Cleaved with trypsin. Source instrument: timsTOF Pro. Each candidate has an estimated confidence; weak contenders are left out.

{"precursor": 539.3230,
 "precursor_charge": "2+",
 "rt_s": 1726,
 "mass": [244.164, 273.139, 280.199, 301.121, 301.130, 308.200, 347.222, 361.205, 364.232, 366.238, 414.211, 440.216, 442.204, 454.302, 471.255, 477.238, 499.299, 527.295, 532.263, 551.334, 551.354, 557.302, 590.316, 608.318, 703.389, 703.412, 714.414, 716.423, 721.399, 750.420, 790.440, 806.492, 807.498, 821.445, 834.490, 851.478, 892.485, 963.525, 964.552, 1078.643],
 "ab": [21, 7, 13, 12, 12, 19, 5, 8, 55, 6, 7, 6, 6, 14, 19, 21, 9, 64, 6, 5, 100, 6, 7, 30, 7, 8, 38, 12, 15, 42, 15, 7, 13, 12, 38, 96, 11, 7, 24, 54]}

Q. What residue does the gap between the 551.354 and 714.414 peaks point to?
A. The match is tyrosine (Y): gap 163.060, residue mass 163.063.

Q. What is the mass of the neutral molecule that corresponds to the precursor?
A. Subtract 1.00728 from the m/z and multiply the result by 2: 1076.631 Da.

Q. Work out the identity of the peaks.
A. y2 = 244.164 | internal HY = 301.130 | b6++ = 361.205 | b3 = 364.232 | internal LHY = 414.211 | y4 = 454.302 | internal YPPI = 471.255 | a4 = 499.299 | b4 = 527.295 | y5 = 551.354 | b6-H2O = 703.389 | y6 = 714.414 | b6 = 721.399 | a7 = 806.492 | b7 = 834.490 | y7 = 851.478 | y8 = 964.552

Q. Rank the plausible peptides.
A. LLHYPPIPK [high, 99%]

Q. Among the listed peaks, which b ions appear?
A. b3, b4, b6 and b7.